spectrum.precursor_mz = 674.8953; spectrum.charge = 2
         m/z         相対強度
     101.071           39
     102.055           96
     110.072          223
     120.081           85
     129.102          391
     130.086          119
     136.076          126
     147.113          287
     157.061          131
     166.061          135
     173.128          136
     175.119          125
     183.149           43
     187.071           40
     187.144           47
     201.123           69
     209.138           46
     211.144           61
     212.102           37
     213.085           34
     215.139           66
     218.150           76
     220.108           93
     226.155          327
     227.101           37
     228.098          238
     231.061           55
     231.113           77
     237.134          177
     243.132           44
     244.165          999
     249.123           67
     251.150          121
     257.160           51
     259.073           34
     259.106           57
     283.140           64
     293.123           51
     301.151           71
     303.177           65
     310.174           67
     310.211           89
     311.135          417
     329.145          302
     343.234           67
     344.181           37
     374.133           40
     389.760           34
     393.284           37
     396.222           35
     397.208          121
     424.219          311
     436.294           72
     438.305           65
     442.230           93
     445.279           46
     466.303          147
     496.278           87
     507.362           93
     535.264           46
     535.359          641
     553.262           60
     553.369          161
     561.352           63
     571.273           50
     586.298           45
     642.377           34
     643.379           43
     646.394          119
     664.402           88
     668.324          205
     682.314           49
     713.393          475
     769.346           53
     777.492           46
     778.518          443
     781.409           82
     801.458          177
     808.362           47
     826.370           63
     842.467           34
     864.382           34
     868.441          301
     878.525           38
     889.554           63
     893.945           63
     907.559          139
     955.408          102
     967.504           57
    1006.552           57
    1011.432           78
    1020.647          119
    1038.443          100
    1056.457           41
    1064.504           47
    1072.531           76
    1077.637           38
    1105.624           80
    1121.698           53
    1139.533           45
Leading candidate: (+27.99)-QATLEPKPIVPK (very likely)
Mods: formylation on the N-terminus
Molecular formula: C62H105N15O18
Calculated mass: 1347.7762 Da
Mass error: -0.1 ppm
Cleavages seen: 10 of 11
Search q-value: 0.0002
Source protein: Junctophilin-2 (Jph2, Q9ET78)
Position in protein: 619-630
Species: Mus musculus
Observed mass: 1347.776 Da
Fragment ions: 147.113 is y1; 244.165 is y2; 343.234 is y3; 553.369 is y5; 778.518 is y7; 389.760 is y7(2+); 907.559 is y8; 1020.647 is y9; 1121.698 is y10; 561.352 is y10(2+); 157.061 is b1; 228.098 is b2; 329.145 is b3; 442.230 is b4; 571.273 is b5; 668.324 is b6; 1006.552 is b9; 1105.624 is b10; 129.102 is y1-H2O; 130.086 is y1-NH3; 226.155 is y2-H2O; 438.305 is y4-H2O; 889.554 is y8-H2O; 445.279 is y8-H2O(2+); 311.135 is b3-H2O; 424.219 is b4-H2O; 553.262 is b5-H2O; 301.151 is a3; 1077.637 is a10; 310.211 is int PIV; 344.181 is int TLE; 436.294 is int PKPI; 535.359 is int PKPIV; 101.071 is imm Q; 102.055 is imm E

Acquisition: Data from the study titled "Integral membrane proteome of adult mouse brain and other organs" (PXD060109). The sample comes from Mus musculus. Recorded for this sample: genotype: wild type; material: skeletal muscle; extract: integral membrane fraction (carbonate-extracted); time: adult. The proteins had been digested by trypsin.